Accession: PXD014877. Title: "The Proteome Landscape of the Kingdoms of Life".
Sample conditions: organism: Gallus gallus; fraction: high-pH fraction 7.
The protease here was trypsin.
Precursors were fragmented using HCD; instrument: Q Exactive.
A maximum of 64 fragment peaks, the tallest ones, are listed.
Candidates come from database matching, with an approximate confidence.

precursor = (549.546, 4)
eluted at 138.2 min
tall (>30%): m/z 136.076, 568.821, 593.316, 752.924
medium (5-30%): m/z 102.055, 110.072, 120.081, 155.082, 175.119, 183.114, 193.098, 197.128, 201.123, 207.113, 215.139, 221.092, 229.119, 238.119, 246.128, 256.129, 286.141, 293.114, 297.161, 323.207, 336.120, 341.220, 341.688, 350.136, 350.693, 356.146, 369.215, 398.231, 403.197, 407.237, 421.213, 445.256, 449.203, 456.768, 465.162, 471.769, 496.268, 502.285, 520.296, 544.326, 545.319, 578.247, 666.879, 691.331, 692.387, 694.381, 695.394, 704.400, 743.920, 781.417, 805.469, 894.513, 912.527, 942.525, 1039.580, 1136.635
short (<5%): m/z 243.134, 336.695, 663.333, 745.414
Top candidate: LDGYELPGTLPPHLVPPSHR 99%
Calculated monoisotopic mass: 2194.1535 Da | Share of listed intensity explained: 80% | Bond coverage: 14 of 19 | From protein: EH domain containing 4 (EHD4, F1NV47) | Residues: 516-535 | Protein's organism: Gallus gallus | Observed mass: 2194.155 Da | Residues the ladder does not order: L1-D2, G8-L10, P17-H19
Peak labels: 593.316 is y5 | 568.821 is y10²⁺ | 136.076 is immonium Y | 752.924 is y14²⁺ | 692.387 is y6 | 297.161 is y5²⁺ | 465.162 is internal-DGYE | 578.247 is b5 | 1136.635 is y10 | 110.072 is immonium H | 193.098 is internal-GY-CO | 350.136 is internal-GYE | 221.092 is internal-GY | 496.268 is y4 | 805.469 is y7 | 1039.580 is y9 | 544.326 is internal-PPHLV | 743.920 is y14-H2O²⁺ | 175.119 is y1 | 229.119 is b2 | 704.400 is y13²⁺ | 256.129 is internal-PGT | 336.120 is internal-DGY | 502.285 is y14³⁺ | 201.123 is a2 | 471.769 is y8²⁺ | 445.256 is internal-LPPH | 286.141 is b3 | 520.296 is y9²⁺ | 102.055 is immonium E | 691.331 is b6 | 155.082 is internal-PG | 293.114 is internal-YE | 369.215 is internal-LPGT | 238.119 is internal-PGT-H2O | 215.139 is internal-TL | 695.394 is y13-H2O²⁺ | 942.525 is y8 | 449.203 is b4 | 666.879 is y12-H2O²⁺ | 197.128 is internal-VP | 243.134 is internal-EL | 663.333 is a6